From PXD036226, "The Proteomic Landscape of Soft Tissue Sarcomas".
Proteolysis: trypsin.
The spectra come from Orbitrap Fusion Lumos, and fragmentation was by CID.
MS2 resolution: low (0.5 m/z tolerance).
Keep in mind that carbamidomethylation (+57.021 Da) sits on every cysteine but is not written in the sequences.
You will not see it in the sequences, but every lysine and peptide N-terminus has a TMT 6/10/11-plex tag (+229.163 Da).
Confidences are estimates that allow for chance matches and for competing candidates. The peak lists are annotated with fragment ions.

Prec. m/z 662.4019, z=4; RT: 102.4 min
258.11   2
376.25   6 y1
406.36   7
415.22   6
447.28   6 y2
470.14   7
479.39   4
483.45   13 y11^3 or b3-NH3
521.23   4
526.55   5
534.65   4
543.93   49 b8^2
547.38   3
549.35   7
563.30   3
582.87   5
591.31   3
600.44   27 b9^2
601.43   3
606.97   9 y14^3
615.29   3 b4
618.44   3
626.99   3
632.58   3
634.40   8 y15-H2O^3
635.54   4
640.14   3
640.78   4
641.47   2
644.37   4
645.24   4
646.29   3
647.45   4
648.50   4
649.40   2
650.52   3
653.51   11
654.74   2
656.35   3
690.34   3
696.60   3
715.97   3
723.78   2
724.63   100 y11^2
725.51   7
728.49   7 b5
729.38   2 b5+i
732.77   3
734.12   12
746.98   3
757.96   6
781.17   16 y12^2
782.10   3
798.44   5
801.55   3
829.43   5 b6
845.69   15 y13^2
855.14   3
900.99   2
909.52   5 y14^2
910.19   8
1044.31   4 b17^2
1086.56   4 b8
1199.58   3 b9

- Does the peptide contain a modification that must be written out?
  No.

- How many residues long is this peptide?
  A total of 20 residues.

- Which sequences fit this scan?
  QAADLTQELPSVLLLHQLAK 99%